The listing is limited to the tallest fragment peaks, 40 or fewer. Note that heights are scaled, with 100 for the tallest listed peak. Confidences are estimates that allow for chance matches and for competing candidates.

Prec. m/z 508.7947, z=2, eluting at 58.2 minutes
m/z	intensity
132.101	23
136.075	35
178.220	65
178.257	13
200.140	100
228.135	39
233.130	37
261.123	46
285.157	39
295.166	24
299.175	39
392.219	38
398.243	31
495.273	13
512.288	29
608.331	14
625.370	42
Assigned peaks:
y1: 132.101
imm(Y): 136.075
a2: 200.140
b2: 228.135
int PY-CO: 233.130
int PY: 261.123
int AVN: 285.157
y2: 295.166
b3: 299.175
y3: 392.219
b4: 398.243
b5: 512.288
b6-NH3: 608.331
b6: 625.370
Match: NIAVNLPYL (prob. 99%)
Mods: none
Mass error: +4.5 ppm
Matched intensity: 86%
Bonds covered: 7 of 8
Precursor neutral mass: 1015.575 Da
Residues the ladder does not order: N1-I2

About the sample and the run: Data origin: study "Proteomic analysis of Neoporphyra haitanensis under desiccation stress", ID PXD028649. Organism of origin: Pyropia haitanensis. Conditions of this sample: material: thalli; treatment: hydrated (control). The digestion used trypsin. Mass spectrometer: Orbitrap Fusion Lumos. Fragmentation method: HCD.